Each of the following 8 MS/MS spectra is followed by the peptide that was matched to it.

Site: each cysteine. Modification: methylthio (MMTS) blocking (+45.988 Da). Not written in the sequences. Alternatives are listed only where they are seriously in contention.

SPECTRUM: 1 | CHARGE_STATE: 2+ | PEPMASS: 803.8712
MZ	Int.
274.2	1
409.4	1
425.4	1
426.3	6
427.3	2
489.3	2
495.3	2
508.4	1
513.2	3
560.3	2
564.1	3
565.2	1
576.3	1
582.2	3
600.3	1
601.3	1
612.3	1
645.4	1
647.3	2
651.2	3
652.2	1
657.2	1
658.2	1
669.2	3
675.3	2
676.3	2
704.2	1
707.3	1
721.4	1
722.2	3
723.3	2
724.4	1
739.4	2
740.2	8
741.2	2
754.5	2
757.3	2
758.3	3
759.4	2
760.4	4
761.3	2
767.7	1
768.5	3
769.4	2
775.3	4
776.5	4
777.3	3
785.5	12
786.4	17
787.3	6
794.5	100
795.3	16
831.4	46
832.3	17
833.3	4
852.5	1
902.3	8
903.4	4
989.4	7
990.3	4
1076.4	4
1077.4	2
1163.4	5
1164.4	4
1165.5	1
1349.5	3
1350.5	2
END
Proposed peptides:
1. QQGESSSAPSSASTGPK via the M+1 peak (99%)
Molecular formula: C63H104N20O29
Bonds covered: 8 of 16
Precursor neutral mass: 1605.728 Da (M+1 peak)
Stretches of unproven order: G3-E4, P9-A12, S13-K17
Assignments: 489.3 -> y5; 495.3 -> y11^2+; 513.2 -> b5-NH3; 582.2 -> y13^2+; 675.3 -> y15^2+; 739.4 -> y16^2+; 758.3 -> b8-NH3; 775.3 -> b8; 794.5 -> p-H2O^2+; 831.4 -> y9; 832.3 -> y9 iso1; 902.3 -> y10; 903.4 -> y10 iso1; 989.4 -> y11; 990.3 -> y11 iso1; 1076.4 -> y12; 1077.4 -> y12 iso1; 1163.4 -> y13; 1164.4 -> y13 iso1; 1349.5 -> y15; 1350.5 -> y15 iso1

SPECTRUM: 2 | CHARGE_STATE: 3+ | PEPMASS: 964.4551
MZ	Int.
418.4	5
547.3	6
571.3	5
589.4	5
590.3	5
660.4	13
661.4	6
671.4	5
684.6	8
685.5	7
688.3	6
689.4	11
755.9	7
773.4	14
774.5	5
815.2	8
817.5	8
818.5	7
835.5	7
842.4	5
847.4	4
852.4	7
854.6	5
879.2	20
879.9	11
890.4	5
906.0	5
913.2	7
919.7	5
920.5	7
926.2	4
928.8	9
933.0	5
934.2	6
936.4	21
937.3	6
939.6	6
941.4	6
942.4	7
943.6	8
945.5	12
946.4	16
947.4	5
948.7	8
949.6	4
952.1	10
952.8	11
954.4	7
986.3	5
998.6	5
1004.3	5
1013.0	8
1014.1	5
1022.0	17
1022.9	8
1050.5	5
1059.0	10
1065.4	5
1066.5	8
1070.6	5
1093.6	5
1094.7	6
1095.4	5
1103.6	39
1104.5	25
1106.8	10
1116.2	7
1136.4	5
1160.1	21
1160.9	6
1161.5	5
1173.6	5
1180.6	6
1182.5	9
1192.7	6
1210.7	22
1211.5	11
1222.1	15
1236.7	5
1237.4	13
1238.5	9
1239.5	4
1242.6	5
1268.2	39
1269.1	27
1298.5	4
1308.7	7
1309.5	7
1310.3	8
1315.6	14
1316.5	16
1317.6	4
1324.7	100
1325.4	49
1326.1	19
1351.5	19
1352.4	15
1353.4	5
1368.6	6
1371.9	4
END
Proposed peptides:
1. LQLDTLYEGCKEVNGDEYIIEAAEK via the M+2 peak (99%)
Molecular formula: C125H197N29O45S2
Bonds covered: 16 of 24
Precursor neutral mass: 2890.343 Da (M+2 peak)
Stretches of unproven order: L1-Q2, E8-G9, K11-V13, E21-K25
Assignments: 547.3 -> y5; 571.3 -> b5; 660.4 -> y6; 661.4 -> y6 iso1; 773.4 -> y7; 774.5 -> y7 iso1; 847.4 -> b7; 928.8 -> y16^2+; 936.4 -> y8; 937.3 -> y8 iso1; 1013.0 -> y18-H2O^2+; 1022.0 -> y18^2+; 1059.0 -> b18^2+; 1065.4 -> y9; 1103.6 -> y19^2+; 1160.1 -> y20^2+; 1180.6 -> y10; 1182.5 -> b10; 1210.7 -> y21^2+; 1237.4 -> y11; 1238.5 -> y11 iso1; 1268.2 -> y22^2+; 1315.6 -> y23-H2O^2+; 1324.7 -> y23^2+; 1351.5 -> y12; 1352.4 -> y12 iso1

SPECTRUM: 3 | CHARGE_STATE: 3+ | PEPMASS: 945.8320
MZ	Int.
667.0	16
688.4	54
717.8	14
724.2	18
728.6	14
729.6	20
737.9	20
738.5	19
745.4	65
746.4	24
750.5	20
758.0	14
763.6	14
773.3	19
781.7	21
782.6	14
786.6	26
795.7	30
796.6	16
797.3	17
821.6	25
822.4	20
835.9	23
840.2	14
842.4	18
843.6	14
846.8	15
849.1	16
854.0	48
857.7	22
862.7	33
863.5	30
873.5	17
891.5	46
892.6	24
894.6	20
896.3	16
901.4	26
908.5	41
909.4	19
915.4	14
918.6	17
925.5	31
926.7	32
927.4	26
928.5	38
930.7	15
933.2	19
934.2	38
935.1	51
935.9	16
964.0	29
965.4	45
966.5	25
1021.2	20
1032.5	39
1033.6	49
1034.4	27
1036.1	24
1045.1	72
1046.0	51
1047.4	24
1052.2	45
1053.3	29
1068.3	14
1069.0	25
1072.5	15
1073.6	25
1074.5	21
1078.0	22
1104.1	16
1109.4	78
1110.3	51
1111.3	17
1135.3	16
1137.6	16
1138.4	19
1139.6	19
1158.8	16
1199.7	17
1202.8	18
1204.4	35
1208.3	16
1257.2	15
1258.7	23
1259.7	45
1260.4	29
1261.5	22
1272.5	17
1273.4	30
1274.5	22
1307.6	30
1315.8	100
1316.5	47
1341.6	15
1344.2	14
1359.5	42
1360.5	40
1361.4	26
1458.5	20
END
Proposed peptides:
1. TVILHKPETNEIVSYGSGYGGNSLLGK via the M+2 peak (98%)
Molecular formula: C126H201N33O41
Bonds covered: 14 of 26
Precursor neutral mass: 2834.474 Da (M+2 peak)
Stretches of unproven order: T1-L4, H5-E8, T9-E11, G21-L25
Assignments: 688.4 -> y7; 737.9 -> b13^2+; 745.4 -> y8; 746.4 -> y8 iso1; 781.7 -> b14^2+; 786.6 -> y16^2+; 862.7 -> b15^2+; 891.5 -> b16^2+; 901.4 -> b8-NH3; 908.5 -> y9; 909.4 -> y9 iso1; 918.6 -> b8; 935.1 -> b17^2+; 965.4 -> y10; 966.5 -> y10 iso1; 1045.1 -> b19^2+; 1052.2 -> y11; 1053.3 -> y11 iso1; 1073.6 -> b20^2+; 1109.4 -> y12; 1110.3 -> y12 iso1; 1204.4 -> y23^2+; 1272.5 -> y13; 1315.8 -> b25^2+; 1344.2 -> b26^2+; 1359.5 -> y14; 1360.5 -> y14 iso1; 1458.5 -> y15

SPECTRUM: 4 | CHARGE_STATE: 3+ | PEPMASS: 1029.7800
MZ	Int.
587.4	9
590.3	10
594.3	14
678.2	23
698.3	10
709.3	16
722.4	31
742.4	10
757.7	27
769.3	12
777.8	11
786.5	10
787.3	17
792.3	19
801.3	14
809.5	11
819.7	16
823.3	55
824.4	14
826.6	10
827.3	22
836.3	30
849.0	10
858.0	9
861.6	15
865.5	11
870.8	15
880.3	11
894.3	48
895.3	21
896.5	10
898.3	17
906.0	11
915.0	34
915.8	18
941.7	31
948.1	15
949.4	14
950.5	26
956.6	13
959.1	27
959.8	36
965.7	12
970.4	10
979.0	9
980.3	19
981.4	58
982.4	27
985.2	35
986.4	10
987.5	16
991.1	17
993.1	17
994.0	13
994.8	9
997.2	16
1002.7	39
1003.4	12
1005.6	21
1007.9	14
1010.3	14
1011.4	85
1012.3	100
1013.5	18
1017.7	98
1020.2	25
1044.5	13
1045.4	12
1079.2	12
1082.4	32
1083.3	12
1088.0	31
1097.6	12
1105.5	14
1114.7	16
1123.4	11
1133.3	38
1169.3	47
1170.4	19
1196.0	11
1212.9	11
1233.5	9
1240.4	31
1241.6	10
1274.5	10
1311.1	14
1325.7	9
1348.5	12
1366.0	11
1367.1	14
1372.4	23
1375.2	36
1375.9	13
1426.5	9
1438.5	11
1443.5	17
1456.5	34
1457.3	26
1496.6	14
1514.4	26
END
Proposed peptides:
1. SPDYSNYAQTSSAAASSSAASTSANDQQYR via the M+1 peak (90%)
Molecular formula: C125H188N38O54
Bonds covered: 18 of 29
Precursor neutral mass: 3086.318 Da (M+1 peak)
Stretches of unproven order: S1-Y7, Q9-T10, S11-A13, S17-A19
Assignments: 594.3 -> y4; 709.3 -> y5; 757.7 -> b15^2+; 801.3 -> b16^2+; 823.3 -> y6; 824.4 -> y6 iso1; 827.3 -> b7; 858.0 -> y17^2+; 894.3 -> y7; 895.3 -> y7 iso1; 898.3 -> b8; 915.0 -> b19-H2O^2+; 959.8 -> b20^2+; 980.3 -> y20^2+; 981.4 -> y8; 982.4 -> y8 iso1; 1002.7 -> b21^2+; 1082.4 -> y9; 1083.3 -> y9 iso1; 1088.0 -> b23-H2O^2+; 1169.3 -> y10; 1170.4 -> y10 iso1; 1240.4 -> y11; 1241.6 -> y11 iso1; 1311.1 -> b27^2+; 1372.4 -> b13; 1375.2 -> b28^2+; 1426.5 -> b14-NH3; 1443.5 -> b14; 1456.5 -> b29^2+; 1496.6 -> b15-H2O

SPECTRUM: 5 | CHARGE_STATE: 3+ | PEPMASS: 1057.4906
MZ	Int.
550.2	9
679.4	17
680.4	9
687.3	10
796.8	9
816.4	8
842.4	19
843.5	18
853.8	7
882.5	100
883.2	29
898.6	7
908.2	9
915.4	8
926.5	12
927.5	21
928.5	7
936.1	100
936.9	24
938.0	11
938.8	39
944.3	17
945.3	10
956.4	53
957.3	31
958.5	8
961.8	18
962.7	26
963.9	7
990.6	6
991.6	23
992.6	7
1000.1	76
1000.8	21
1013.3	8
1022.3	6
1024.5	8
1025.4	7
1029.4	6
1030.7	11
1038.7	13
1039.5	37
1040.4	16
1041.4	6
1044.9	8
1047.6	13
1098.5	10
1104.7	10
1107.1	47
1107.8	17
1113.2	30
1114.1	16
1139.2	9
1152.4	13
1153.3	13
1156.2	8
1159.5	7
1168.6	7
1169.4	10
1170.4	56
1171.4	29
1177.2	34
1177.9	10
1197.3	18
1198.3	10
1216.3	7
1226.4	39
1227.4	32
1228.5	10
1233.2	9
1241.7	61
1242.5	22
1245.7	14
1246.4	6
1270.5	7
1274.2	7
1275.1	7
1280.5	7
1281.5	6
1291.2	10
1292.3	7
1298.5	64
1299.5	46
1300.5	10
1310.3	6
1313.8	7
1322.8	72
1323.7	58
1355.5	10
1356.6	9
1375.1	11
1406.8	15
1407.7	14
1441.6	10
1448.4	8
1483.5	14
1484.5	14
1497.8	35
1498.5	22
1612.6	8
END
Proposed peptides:
1. LTDEEVEQLLQGQEDSQGNVNYEEFVR via the M+2 peak (98%)
Molecular formula: C134H206N36O53
Bonds covered: 17 of 26
Precursor neutral mass: 3169.450 Da (M+2 peak)
Stretches of unproven order: L1-E5, G12-Q13, N19-V20, E24-V26
Assignments: 550.2 -> y4; 687.3 -> b6; 816.4 -> b7; 842.4 -> y6; 908.2 -> b16^2+; 936.1 -> y16^2+; 944.3 -> b8; 945.3 -> b8 iso1; 956.4 -> y7; 957.3 -> y7 iso1; 1000.1 -> y17^2+; 1029.4 -> a9; 1107.1 -> b20^2+; 1113.2 -> y19^2+; 1152.4 -> b10-H2O or y9-NH3; 1169.4 -> y9; 1170.4 -> b10; 1171.4 -> b10 iso1; 1177.2 -> y20^2+; 1226.4 -> y10; 1227.4 -> y10 iso1; 1241.7 -> y21^2+; 1245.7 -> b22^2+; 1270.5 -> a11; 1280.5 -> b11-H2O; 1291.2 -> y22^2+; 1298.5 -> b11; 1299.5 -> b11 iso1; 1310.3 -> b23^2+; 1355.5 -> b12 or y23^2+; 1441.6 -> y12; 1483.5 -> b13; 1484.5 -> b13 iso1; 1497.8 -> b26^2+; 1612.6 -> b14

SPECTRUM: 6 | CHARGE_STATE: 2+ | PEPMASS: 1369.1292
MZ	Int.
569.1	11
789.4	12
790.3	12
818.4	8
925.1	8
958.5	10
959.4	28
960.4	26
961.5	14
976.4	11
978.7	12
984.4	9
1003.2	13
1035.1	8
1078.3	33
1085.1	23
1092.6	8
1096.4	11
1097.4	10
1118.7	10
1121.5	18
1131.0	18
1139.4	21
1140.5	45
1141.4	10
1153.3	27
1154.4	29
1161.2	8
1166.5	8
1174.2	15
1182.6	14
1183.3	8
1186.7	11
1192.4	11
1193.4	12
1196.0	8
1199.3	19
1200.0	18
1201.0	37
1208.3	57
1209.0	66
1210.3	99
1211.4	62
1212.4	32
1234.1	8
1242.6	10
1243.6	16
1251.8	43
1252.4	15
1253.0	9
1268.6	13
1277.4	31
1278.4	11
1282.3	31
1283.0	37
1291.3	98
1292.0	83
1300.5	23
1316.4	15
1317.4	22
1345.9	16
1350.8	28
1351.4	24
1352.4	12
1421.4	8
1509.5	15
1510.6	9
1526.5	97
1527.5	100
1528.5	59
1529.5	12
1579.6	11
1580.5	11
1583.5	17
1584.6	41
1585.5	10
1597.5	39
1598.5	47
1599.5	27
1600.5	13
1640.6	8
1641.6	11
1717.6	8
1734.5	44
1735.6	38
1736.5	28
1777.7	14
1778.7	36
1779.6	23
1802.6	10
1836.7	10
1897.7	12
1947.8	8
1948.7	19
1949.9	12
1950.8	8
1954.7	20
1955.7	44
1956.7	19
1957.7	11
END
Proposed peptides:
1. AYSPYSLGYHAPLYGHGLGYSYYH via the M+1 peak (99%)
Molecular formula: C132H170N30O35
Bonds covered: 13 of 23
Precursor neutral mass: 2736.244 Da (M+1 peak)
Stretches of unproven order: A1-Y2, P4-L7, P12-L13, G17-L18, G19-Y20, S21-H24
Assignments: 569.1 -> y4; 959.4 -> y8; 1078.3 -> y19^2+ or y9-H2O; 1096.4 -> y9; 1139.4 -> b10; 1153.3 -> y10; 1192.4 -> b11-H2O; 1208.3 -> y21^2+; 1210.3 -> b11; 1211.4 -> b11 iso1; 1251.8 -> y22^2+; 1316.4 -> y11; 1526.5 -> y13; 1527.5 -> y13 iso1; 1579.6 -> y14-H2O; 1580.5 -> y14-H2O iso1; 1583.5 -> b14; 1597.5 -> y14; 1598.5 -> y14 iso1; 1640.6 -> b15; 1734.5 -> y15; 1735.6 -> y15 iso1; 1777.7 -> b16; 1897.7 -> y16; 1947.8 -> b18; 1954.7 -> y17

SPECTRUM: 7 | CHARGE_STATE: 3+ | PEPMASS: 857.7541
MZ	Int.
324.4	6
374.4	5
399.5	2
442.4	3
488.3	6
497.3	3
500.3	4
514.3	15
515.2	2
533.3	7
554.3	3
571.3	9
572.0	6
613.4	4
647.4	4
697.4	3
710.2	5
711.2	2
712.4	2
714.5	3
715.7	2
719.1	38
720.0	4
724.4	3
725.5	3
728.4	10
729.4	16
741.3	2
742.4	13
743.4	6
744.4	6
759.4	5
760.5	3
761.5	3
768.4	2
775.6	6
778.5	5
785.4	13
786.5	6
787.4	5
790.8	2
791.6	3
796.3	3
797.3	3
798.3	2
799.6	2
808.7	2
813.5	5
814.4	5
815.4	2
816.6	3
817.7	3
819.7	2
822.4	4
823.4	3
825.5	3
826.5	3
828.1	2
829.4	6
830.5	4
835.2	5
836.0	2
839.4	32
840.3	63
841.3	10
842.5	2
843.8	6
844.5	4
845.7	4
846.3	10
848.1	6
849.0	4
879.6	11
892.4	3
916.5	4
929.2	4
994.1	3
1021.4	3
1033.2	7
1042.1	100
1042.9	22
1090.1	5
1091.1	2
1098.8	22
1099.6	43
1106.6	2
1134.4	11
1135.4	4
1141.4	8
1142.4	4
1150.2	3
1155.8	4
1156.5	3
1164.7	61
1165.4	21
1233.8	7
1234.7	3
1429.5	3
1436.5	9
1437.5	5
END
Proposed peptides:
1. NQMNPEVAHLPPTPQETQQASPR via the M+1 peak (99%)
Molecular formula: C108H172N34O37S
Bonds covered: 9 of 22
Precursor neutral mass: 2570.240 Da (M+1 peak)
Stretches of unproven order: N1-Q2, P5-V7, P11-T13, P14-Q15, E16-R23
Assignments: 571.3 -> y10^2+; 719.1 -> y13^2+; 843.8 -> y15^2+; 879.6 -> y16^2+; 916.5 -> y8; 1021.4 -> b9; 1042.1 -> y19^2+; 1098.8 -> y20^2+; 1134.4 -> b10; 1135.4 -> b10 iso1; 1141.4 -> y10; 1142.4 -> y10 iso1; 1164.7 -> y21^2+; 1429.5 -> b13; 1436.5 -> y13; 1437.5 -> y13 iso1

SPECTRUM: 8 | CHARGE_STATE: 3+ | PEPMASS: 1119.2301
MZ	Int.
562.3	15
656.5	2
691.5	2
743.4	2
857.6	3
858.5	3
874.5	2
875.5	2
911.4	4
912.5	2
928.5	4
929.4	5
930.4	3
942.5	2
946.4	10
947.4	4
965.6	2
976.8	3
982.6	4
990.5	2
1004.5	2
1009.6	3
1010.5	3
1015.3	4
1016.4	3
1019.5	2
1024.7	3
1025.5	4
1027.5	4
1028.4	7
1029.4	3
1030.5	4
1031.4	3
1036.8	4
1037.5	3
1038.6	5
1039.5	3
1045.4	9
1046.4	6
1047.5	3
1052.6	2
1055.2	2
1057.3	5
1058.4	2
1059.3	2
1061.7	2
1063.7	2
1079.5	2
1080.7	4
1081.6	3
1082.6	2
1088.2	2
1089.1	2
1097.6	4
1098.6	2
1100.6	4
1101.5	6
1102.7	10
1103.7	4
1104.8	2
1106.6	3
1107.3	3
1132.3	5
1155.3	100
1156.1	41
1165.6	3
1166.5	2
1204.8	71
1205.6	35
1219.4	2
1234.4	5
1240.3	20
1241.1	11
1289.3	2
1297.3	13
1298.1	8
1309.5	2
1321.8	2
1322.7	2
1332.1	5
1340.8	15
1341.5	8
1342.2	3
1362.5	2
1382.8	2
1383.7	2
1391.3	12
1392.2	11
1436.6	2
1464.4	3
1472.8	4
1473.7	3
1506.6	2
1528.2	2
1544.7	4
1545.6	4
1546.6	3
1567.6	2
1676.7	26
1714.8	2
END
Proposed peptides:
1. VFYYTSNAVSPPVTLFMGVDKYENEELIK via the M+2 peak (98%)
Molecular formula: C156H233N33O47S
Bonds covered: 12 of 28
Precursor neutral mass: 3354.668 Da (M+2 peak)
Stretches of unproven order: V1-Y3, N7-A8, P11-L15, G18-D20, K21-Y22, E23-K29
Assignments: 874.5 -> y7; 946.4 -> b8; 947.4 -> b8 iso1; 1027.5 -> b9-H2O; 1045.4 -> b9; 1046.4 -> b9 iso1; 1102.7 -> y19-H2O^2+; 1132.3 -> b10; 1155.3 -> y20^2+; 1165.6 -> y9; 1166.5 -> y9 iso1; 1204.8 -> y21^2+; 1240.3 -> y22^2+ or b22^2+; 1297.3 -> y23^2+; 1340.8 -> y24^2+; 1391.3 -> y25^2+; 1436.6 -> y12; 1472.8 -> y26^2+; 1567.6 -> y13; 1714.8 -> y14

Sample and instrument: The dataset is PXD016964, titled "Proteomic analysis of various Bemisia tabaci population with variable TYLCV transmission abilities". Taxon: Bemisia tabaci. Sample details: material: whole adult insects; medium: cotton seedlings. enzyme=trypsin. Spectra from LTQ Orbitrap Velos. Fragments were measured at unit resolution, so match them within 0.5 m/z.